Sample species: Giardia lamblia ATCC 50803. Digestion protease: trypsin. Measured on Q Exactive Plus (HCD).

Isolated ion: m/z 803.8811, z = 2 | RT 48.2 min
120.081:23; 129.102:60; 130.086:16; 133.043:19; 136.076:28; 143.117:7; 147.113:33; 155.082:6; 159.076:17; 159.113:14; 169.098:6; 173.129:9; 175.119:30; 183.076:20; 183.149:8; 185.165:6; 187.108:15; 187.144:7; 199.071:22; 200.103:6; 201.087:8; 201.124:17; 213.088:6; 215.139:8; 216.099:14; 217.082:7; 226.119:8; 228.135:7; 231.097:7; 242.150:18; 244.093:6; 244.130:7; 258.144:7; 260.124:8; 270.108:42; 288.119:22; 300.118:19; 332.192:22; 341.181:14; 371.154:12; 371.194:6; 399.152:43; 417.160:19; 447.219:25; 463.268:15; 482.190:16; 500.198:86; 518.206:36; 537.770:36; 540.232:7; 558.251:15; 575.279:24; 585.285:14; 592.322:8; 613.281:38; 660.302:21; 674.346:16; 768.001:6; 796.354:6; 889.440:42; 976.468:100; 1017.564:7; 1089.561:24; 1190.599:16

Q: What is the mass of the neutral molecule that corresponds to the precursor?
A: Using (m/z − 1.00728) × 2, the mass is 1605.748 Da.

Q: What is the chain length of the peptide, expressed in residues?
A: The peptide has 16 residues.

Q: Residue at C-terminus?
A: Lysine, written K.

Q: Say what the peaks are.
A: 147.113 is y1 +K, 332.192 is y3 +GQ, 447.219 is y4 +D, 575.279 is y5 +Q, 674.346 is y6 +V, 889.440 is y9 +SGA, 976.468 is y10 +S, 1089.561 is y11 +L, 1190.599 is y12 +T, 201.087 is b2 +[Acetyl]-SA, 288.119 is b3 +S, 417.160 is b4 +E, 518.206 is b5 +T, 129.102 is y1-H2O, 130.086 is y1-NH3, 258.144 is y2-NH3, 558.251 is y5-NH3, 183.076 is b2-H2O, 270.108 is b3-H2O, 399.152 is b4-H2O, 500.198 is b5-H2O, 613.281 is b6-H2O, 260.124 is a3, 159.076 is internal AS, 173.129 is internal LS-CO, 187.144 is internal TL-CO, 199.071 is internal SE-H2O, 201.124 is internal LS, 213.088 is internal ET-H2O, 215.139 is internal TL, 216.099 is internal SGA, 217.082 is internal SE, 228.135 is internal VQ, 231.097 is internal ET, 244.093 is internal QD

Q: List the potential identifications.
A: [Acetyl]-SASETLSSGAVQDGQK
ID confidence: 0.99
Could also be: n/a

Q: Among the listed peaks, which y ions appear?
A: y1, y3, y4, y5, y6, y9, y10, y11 and y12.

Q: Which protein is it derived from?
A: Multidrug resistance-associated protein 1 (GL50803_00115052, A8BM10, Giardia intestinalis), residues 2 to 17.

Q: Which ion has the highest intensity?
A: m/z: 976.468 | Ion: y10 | Description: the last 10 residues (SSGAVQDGQK), charge 1+